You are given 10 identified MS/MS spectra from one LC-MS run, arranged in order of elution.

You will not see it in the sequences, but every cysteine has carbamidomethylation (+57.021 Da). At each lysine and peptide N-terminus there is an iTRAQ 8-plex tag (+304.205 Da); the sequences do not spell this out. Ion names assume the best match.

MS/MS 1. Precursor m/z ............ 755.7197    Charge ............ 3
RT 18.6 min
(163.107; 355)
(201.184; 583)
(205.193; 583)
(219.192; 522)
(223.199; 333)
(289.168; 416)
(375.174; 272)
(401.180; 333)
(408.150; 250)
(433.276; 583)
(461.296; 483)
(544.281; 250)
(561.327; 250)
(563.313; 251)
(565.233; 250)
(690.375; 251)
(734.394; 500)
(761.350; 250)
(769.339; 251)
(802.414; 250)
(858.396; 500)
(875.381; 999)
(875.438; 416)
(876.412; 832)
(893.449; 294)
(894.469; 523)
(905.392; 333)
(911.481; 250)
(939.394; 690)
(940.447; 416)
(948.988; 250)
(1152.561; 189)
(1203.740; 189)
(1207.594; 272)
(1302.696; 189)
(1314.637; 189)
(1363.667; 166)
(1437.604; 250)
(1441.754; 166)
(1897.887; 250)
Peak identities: 565.233 = y4, 939.394 = y7, 433.276 = b1, 561.327 = b2, 690.375 = b3, 894.469 = b5, 401.180 = y3-17, 734.394 = prec-64^3
Putative IDs:
1) QQEGFKPNYM[+15.9949]ENR, very strong, 99%

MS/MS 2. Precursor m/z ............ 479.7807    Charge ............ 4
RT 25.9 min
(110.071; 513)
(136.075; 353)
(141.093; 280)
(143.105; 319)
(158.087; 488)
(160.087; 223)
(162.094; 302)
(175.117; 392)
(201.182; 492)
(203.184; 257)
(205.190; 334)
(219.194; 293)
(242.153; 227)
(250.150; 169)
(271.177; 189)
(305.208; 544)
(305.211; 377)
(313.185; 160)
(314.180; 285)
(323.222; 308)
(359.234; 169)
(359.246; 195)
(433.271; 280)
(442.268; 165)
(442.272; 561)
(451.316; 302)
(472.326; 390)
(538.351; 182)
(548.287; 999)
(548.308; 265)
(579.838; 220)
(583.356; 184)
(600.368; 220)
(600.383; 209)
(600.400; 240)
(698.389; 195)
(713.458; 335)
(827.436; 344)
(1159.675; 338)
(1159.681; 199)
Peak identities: 175.117 = y1, 579.838 = y7^2, 433.271 = b1, 548.308 = b2, 305.211 = intact tag
Putative IDs:
1) QDLPPLDEKPR, strong, 90%

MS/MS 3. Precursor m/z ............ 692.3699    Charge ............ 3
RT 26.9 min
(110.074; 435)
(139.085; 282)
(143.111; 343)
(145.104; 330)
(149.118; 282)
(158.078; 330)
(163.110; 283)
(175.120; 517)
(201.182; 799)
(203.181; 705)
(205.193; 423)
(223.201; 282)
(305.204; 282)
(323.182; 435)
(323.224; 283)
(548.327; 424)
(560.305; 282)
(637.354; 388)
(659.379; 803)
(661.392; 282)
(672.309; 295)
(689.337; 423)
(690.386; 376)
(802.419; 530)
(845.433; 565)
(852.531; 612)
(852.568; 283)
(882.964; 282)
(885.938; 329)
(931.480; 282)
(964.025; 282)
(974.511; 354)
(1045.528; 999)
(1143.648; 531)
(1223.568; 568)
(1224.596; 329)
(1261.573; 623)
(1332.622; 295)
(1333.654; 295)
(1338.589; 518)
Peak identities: 175.120 = y1, 689.337 = y6, 802.419 = y7, 931.480 = y8, 1223.568 = y10, 1338.589 = y11, 852.531 = b2, 637.354 = b5^2, 672.309 = y6-17
Putative IDs:
1) KDYEEIGPSICR, very strong, 99%

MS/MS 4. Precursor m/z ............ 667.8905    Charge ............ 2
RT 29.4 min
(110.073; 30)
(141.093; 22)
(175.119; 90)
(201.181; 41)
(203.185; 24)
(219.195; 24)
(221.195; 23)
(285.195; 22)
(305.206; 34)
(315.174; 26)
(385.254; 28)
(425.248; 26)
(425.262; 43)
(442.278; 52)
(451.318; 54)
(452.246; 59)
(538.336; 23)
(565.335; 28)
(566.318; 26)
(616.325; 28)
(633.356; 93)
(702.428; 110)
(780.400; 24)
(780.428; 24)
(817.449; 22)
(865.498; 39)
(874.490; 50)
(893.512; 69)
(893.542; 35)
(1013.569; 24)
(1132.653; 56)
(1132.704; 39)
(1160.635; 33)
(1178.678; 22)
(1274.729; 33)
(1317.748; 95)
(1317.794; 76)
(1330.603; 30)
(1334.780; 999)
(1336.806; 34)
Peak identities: 175.119 = y1, 442.278 = y4, 702.428 = y6, 817.449 = y7, 874.490 = y8, 633.356 = b3, 780.428 = b4, 893.512 = b5, 425.248 = y4-17, 538.336 = y5-17, 616.325 = b3-17, 1334.780 = prec
Putative IDs:
1) RGDFIPGLR, very strong, 99%

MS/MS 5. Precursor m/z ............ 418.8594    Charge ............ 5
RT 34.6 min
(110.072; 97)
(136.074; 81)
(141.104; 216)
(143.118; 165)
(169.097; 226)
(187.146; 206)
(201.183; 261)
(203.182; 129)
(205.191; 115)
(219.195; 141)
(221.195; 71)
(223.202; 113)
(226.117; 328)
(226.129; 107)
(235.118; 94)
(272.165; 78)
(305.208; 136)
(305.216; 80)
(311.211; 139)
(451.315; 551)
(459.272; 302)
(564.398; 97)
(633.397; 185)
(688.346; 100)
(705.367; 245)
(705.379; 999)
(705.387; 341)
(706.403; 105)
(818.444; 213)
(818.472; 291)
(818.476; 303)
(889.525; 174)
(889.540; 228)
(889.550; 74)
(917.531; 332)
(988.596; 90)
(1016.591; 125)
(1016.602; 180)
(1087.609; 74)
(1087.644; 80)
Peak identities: 451.315 = y1, 564.398 = y2, 705.387 = b3, 818.472 = b4, 917.531 = b5, 459.272 = b5^2, 1016.602 = b6, 1087.644 = b7, 889.550 = y6-17, 688.346 = b3-17, 889.540 = a5, 226.117 = int PAG
Putative IDs:
1) REDLVVAPAGITLK, very strong, 99%

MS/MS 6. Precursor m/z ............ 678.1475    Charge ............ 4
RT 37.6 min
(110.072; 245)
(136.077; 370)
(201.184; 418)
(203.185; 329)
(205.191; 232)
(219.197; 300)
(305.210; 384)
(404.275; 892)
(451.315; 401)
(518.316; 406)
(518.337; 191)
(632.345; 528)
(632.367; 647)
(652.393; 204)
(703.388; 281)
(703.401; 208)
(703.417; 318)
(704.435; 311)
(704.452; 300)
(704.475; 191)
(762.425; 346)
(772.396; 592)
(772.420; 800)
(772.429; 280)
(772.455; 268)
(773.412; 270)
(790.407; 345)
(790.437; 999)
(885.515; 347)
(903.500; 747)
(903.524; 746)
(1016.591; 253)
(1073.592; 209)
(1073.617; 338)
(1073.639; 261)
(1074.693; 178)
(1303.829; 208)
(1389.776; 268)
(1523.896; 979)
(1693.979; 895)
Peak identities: 451.315 = y1, 704.452 = y4, 1074.693 = y7, 652.393 = y9^2, 1523.896 = y11, 1693.979 = y13, 404.275 = b1, 518.316 = b2, 632.367 = b3, 703.401 = b4, 790.437 = b5, 903.524 = b6, 1016.591 = b7, 1073.617 = b8, 772.429 = b5-18, 773.412 = b5-17, 885.515 = b6-18, 1389.776 = b11-17, 136.077 = Y immonium, 305.210 = intact tag
Putative IDs:
1) VNNASLIGLGYTQTLRPGVK, very strong, 99%

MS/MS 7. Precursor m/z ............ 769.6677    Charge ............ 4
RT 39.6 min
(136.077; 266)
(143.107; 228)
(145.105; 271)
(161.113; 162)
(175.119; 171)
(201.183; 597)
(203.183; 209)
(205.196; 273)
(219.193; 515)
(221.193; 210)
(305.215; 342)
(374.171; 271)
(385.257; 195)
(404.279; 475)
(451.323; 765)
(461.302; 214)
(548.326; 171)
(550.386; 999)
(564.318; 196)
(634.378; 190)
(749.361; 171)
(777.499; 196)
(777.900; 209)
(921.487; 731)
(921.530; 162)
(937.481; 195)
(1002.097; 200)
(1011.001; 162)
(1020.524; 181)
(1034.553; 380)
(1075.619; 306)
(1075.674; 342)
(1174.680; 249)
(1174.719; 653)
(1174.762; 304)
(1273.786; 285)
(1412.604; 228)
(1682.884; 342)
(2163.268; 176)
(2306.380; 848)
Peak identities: 451.323 = y1, 550.386 = y2, 777.499 = y4, 634.378 = b3, 777.900 = b8^2, 1682.884 = b9, 1020.524 = b13-17^2, 305.215 = intact tag
Putative IDs:
1) SLEDKDEEQSLSSLENIVK, strong, 90%

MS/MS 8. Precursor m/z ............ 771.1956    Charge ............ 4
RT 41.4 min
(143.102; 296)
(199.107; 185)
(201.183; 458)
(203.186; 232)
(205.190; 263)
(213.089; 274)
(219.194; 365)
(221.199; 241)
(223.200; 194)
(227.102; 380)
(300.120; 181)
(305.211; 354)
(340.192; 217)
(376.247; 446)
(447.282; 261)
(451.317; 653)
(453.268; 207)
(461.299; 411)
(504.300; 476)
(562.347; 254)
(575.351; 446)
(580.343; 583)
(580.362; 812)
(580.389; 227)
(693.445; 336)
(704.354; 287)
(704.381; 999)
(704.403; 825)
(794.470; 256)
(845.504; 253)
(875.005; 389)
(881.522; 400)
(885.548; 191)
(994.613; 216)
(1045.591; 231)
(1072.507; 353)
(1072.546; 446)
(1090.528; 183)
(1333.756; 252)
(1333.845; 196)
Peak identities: 451.317 = y1, 580.362 = y2, 693.445 = y3, 881.522 = y5, 994.613 = y6, 376.247 = b1, 447.282 = b2, 504.300 = b3, 575.351 = b4, 704.381 = b5, 1090.528 = b9, 875.005 = b12^2, 562.347 = y2-18, 1072.507 = b9-18, 199.107 = int EP-28, 227.102 = int EP, 300.120 = int PDS, 453.268 = int PELL, 305.211 = intact tag
Putative IDs:
1) AAGAEPDSSILKPELLSTIEK, very strong, 99%

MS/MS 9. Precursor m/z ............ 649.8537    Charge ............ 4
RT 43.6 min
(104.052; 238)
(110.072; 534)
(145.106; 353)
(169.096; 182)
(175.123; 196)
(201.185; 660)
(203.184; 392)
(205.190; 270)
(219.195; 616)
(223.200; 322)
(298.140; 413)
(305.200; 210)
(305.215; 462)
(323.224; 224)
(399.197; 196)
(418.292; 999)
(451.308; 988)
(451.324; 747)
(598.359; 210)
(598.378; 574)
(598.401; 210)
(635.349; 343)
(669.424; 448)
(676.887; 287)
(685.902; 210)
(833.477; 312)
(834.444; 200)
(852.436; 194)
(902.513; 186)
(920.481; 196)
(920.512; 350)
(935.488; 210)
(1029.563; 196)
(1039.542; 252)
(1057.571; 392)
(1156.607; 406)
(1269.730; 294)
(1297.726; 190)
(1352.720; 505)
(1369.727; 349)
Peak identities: 451.324 = y1, 598.378 = y2, 669.424 = y3, 418.292 = b1, 833.477 = b5, 920.512 = b6, 1057.571 = b7, 1269.730 = b9, 685.902 = b10^2, 834.444 = b13^2, 902.513 = b6-18, 1039.542 = b7-18, 676.887 = b10-18^2, 169.096 = int PA, 298.140 = int PAE, 104.052 = M immonium, 110.072 = H immonium
Putative IDs:
1) LPNFGSHVLTPAEMEAFK, very strong, 99%

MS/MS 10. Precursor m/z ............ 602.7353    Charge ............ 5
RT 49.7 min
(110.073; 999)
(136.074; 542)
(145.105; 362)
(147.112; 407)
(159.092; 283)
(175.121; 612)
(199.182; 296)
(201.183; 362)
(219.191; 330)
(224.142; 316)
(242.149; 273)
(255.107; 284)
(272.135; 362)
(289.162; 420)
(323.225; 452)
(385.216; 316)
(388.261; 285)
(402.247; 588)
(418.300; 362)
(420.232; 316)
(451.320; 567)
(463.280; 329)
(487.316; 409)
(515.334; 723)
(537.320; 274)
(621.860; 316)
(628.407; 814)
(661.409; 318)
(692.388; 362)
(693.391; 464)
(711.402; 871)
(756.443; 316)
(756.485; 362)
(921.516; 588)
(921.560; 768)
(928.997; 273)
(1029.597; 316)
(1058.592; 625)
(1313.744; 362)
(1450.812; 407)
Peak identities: 175.121 = y1, 289.162 = y2, 402.247 = y3, 515.334 = y4, 628.407 = y5, 756.485 = y6, 463.280 = b2, 711.402 = b4, 1058.592 = b7, 621.860 = b9^2, 1313.744 = b10, 1450.812 = b11, 928.997 = b14^2, 272.135 = y2-17, 385.216 = y3-17, 693.391 = b4-18, 242.149 = int QL, 110.073 = H immonium, 136.074 = Y immonium
Putative IDs:
1) TGFTPLHIAAHYENLNVAQLLLNR, very strong, 99%

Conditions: The sample derives from Felis catus. Conditions of this sample: time: 7 days post-infection. The enzyme used for digestion was trypsin. Run on TripleTOF 5600.